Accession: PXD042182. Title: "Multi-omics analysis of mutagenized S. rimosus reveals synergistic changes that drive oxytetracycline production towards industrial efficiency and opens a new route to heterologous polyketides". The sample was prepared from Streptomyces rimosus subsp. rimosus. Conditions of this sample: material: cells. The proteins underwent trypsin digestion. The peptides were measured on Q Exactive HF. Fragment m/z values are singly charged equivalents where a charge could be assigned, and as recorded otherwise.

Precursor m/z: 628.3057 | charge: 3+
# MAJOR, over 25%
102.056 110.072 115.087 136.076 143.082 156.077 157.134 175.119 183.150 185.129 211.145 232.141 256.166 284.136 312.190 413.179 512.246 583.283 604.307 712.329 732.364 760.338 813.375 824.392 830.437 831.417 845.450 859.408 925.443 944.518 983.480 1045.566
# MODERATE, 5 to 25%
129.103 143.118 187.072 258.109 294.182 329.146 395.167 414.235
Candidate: NRPYGDGVVTGYGTVDGR
Assignment confidence: 90%
Could also be: none
Calculated mass: 1881.8969 Da | Share of listed intensity explained: 30% | Cleavages seen: 7 of 17 | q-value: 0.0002 | Source protein: Propionyl-CoA carboxylase beta chain 5 (accD2, A0ABY3Z0A5) | Location: 77-94
Peak assignments: y1 (175.119); y2 (232.141); y6 (604.307); y8 (824.392); y9 (925.443); b7 (760.338); b8 (859.408); a8 (831.417); internal-GVV (256.166); internal-GDGV (329.146); Y immonium (136.076)